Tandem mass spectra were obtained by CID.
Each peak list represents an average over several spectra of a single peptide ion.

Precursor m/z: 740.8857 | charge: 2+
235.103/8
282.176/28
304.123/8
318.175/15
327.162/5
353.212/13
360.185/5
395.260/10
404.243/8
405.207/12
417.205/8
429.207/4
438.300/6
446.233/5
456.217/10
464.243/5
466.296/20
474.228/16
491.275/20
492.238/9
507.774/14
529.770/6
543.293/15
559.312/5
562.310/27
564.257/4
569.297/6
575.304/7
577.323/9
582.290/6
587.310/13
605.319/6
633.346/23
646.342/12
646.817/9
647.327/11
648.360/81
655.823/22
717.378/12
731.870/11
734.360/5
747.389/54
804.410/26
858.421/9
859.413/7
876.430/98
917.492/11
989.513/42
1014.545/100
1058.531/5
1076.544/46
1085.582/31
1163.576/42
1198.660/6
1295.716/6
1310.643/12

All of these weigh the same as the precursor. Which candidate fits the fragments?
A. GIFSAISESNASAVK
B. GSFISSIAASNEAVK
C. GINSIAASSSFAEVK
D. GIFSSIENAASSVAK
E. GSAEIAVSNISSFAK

The peptide is GIFSSIENAASSVAK (D).

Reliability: 99%
Ion assignments: 235.103 = internal FS, 318.175 = b3, 404.243 = y4, 405.207 = b4, 464.243 = a5, 474.228 = b5-18, 491.275 = y5, 492.238 = b5, 529.770 = y11-18^2, 562.310 = y6, 577.323 = a6, 582.290 = y12^2, 587.310 = b6-18, 605.319 = b6, 633.346 = y7, 646.817 = y13-18^2, 647.327 = y13-18^2 iso1, 655.823 = y13^2, 731.870 = prec-18^2, 734.360 = b7, 747.389 = y8, 858.421 = y9-18, 859.413 = y9-18 iso1, 876.430 = y9, 989.513 = y10, 1058.531 = y11-18, 1076.544 = y11, 1163.576 = y12, 1310.643 = y13